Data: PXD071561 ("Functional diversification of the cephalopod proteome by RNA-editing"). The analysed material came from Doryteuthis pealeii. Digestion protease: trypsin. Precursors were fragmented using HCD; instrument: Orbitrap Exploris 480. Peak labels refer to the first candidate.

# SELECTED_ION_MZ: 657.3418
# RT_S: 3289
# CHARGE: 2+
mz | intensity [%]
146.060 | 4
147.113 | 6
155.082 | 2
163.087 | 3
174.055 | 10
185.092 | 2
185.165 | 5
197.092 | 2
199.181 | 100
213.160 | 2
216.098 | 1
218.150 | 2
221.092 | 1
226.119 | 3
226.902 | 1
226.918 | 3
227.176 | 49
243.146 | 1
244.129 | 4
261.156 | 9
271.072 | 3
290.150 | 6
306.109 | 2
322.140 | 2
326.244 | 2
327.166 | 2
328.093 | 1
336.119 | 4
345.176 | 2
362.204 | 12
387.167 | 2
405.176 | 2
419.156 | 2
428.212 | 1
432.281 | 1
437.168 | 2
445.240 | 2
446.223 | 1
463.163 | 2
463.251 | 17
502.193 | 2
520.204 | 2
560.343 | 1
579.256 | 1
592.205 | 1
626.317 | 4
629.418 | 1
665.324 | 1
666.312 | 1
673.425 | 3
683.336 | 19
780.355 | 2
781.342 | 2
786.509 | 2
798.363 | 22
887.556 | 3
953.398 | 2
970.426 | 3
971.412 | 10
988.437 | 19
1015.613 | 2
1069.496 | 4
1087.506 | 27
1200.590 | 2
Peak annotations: 147.113 = y1, 261.156 = y2, 362.204 = y3, 463.251 = y4, 626.317 = y5, 683.336 = y6, 798.363 = y7, 988.437 = y8, 1087.506 = y9, 1200.590 = y10, 227.176 = b2, 326.244 = b3, 243.146 = y2-H2O, 244.129 = y2-NH3, 345.176 = y3-NH3, 445.240 = y4-H2O, 446.223 = y4-NH3, 665.324 = y6-H2O, 666.312 = y6-NH3, 780.355 = y7-H2O, 781.342 = y7-NH3, 970.426 = y8-H2O, 971.412 = y8-NH3, 1069.496 = y9-H2O, 199.181 = a2, 185.165 = int IV-CO, 213.160 = int IV, 216.098 = int TN, 221.092 = int GY, 290.150 = int VW[Trp->Kynurenin], 306.109 = int W[Trp->Kynurenin]D, 322.140 = int GYT, 336.119 = int DGY, 405.176 = int VW[Trp->Kynurenin]D, 437.168 = int DGYT
Ranking: {"LIVW[Trp->Kynurenin]DGYTTNK": "probable"}
Modifications: oxidation to kynurenine on W4
Elemental formula: C60H92N14O19
Theoretical neutral mass: 1312.6663 Da
Error: +2.1 ppm
Explained intensity: 84%
Precursor neutral mass: 1312.669 Da